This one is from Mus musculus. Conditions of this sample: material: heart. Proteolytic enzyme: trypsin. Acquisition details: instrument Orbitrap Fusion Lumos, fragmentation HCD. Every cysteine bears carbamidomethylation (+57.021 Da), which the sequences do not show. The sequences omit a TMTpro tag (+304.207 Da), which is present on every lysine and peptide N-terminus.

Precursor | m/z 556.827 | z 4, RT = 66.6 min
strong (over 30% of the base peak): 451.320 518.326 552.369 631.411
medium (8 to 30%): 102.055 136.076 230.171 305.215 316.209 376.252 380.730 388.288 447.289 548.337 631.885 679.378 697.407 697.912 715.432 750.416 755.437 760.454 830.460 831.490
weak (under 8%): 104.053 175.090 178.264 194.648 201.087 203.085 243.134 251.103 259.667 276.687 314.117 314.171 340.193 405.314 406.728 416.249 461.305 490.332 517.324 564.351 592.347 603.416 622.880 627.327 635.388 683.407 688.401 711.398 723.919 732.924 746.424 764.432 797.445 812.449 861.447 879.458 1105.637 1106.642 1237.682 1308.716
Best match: AAALEAMKDYTK (confidence 99%)
PTMs: only the fixed ones; Formula: C81[13C]21H169N17[15N]6O28S; Monoisotopic mass: 2223.2755 Da; Matched intensity: 83%; Bond coverage: 11 of 11; Source protein: Stress-induced-phosphoprotein 1 (Stip1, Q60864); Position in protein: 435-446; Organism: Mus musculus; Neutral mass: 2223.279 Da; Order not fixed by the main ion series: none
Ions assigned:
102.06: imm. E
104.05: imm. M
136.08: imm. Y
175.09: AM-28 internal
201.09: EA internal
203.09: AM internal
243.13: LE internal
276.69: y2^2+
305.22: tag ion
314.17: ALE internal
376.25: b1
406.73: y4-18^2+
447.29: b2
451.32: y1
490.33: a3
518.33: b3
548.34: KD internal
552.37: y2
564.35: MK internal
603.42: a4
622.88: y5-18^2+
631.41: b4
631.89: y5^2+
635.39: AMK internal
679.38: MKD internal
688.40: y6-18^2+
697.41: y6^2+
697.91: y6^2+ 13C
711.40: KDY internal
715.43: y3
723.92: y7-18^2+
732.92: y7^2+
746.42: b9-18^2+
750.42: AMKD internal
755.44: b9^2+
760.45: b5
764.43: EAMK internal
797.45: y8^2+
812.45: y4-18
830.46: y4
831.49: b6